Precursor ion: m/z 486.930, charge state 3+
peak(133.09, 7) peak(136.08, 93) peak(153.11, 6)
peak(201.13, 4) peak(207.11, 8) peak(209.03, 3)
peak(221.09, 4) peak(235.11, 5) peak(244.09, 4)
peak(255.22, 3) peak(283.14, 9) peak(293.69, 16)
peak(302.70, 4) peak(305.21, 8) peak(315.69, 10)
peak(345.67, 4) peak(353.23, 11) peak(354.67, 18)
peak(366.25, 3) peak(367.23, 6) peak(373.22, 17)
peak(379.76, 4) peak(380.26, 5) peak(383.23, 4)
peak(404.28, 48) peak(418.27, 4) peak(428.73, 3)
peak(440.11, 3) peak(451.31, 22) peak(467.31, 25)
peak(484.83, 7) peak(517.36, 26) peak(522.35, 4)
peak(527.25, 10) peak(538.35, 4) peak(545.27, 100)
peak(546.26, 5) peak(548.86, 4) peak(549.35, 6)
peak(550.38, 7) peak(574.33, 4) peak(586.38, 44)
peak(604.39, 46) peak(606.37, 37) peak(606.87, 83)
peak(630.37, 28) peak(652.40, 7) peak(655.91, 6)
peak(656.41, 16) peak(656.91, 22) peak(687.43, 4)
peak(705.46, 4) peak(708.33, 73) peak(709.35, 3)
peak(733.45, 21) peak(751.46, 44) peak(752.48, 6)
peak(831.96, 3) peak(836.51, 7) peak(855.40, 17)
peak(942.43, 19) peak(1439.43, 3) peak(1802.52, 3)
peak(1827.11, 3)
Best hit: (itraq8)-VLSFYGDTPR
How sure: 90%
Close rivals: none in contention
Modifications: an iTRAQ 8-plex tag on the N-terminus
Formula: C60[13C]7H103N16[15N]O19
Bond coverage: 6 of 9
Precursor neutral mass: 1457.768 Da
Order not shown by the fragments: G6-D7, T8-R10
Ion assignments: 545.27 = y5; 136.08 = imm(Y); 708.33 = y6; 404.28 = b1; 604.39 = b3; 751.46 = b4; 586.38 = b3-H2O; 517.36 = b2; 733.45 = b4-H2O; 942.43 = y8; 354.67 = y6++; 373.22 = y3; 855.40 = y7; 527.25 = y5-H2O; 207.11 = internal SF-CO; 235.11 = internal SF; 221.09 = internal YG; 345.67 = y6-H2O++

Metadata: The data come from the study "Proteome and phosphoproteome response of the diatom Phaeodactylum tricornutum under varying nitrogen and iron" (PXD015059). The sample was sourced from Phaeodactylum tricornutum. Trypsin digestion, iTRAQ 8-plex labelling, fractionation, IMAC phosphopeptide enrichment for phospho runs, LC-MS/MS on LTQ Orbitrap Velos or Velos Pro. Conditions of this sample: material: cells. Protease used: trypsin. Which instrument? LTQ Orbitrap Velos.